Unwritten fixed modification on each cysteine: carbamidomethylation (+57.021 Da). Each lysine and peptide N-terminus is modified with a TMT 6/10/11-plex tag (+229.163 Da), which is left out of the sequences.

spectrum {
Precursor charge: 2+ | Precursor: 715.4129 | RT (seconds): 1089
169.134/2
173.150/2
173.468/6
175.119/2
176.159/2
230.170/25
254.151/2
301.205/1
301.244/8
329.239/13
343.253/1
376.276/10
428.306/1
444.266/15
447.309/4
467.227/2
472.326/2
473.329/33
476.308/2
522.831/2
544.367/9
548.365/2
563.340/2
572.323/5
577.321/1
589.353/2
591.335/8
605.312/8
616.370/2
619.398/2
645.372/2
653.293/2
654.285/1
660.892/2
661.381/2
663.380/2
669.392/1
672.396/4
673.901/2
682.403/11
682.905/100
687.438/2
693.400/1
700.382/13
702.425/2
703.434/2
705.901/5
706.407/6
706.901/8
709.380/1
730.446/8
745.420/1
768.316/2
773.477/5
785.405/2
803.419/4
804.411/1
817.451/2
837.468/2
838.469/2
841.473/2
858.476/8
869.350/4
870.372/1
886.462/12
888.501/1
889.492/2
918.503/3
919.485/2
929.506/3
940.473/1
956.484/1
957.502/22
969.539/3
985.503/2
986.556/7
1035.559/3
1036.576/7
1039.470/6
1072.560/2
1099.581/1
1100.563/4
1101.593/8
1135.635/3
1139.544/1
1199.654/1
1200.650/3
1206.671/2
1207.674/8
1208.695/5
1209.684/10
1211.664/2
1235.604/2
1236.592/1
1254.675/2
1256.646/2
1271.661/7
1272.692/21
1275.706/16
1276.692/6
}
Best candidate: VDQQWAPK
P(correct): 0.99
Calculated mass: 1428.8131 Da
Error: -1.3 ppm
Intensity explained: 37%
Cleavages seen: 7 of 7
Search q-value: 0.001
Order not fixed by the main ion series: none
Fragment assignments:
230.170,tag ion
301.244,a1
329.239,b1
376.276,y1
444.266,b2
473.329,y2
544.367,y3
572.323,b3
700.382,b4
706.407,prec-H2O(2+)
706.901,prec-NH3(2+)
730.446,y4
841.473,y5-NH3
886.462,b5
929.506,a6
940.473,b6-NH3
957.502,b6
969.539,y6-NH3
986.556,y6
1101.593,y7
Further peaks fit a co-eluting peptide: VFDAM(+15.99)ATAK, charge 2, m/z 714.40; its peaks: b2 476.308, y3 548.365, b3 591.335, y4 619.398, y6 837.468

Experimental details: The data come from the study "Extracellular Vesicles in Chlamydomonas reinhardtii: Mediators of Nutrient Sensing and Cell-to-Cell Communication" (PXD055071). The sample material stems from Chlamydomonas reinhardtii. Conditions of this sample: material: extracellular vesicles from culture medium. Protease used: trypsin. Fragmentation was carried out by HCD, with Orbitrap Fusion as the instrument.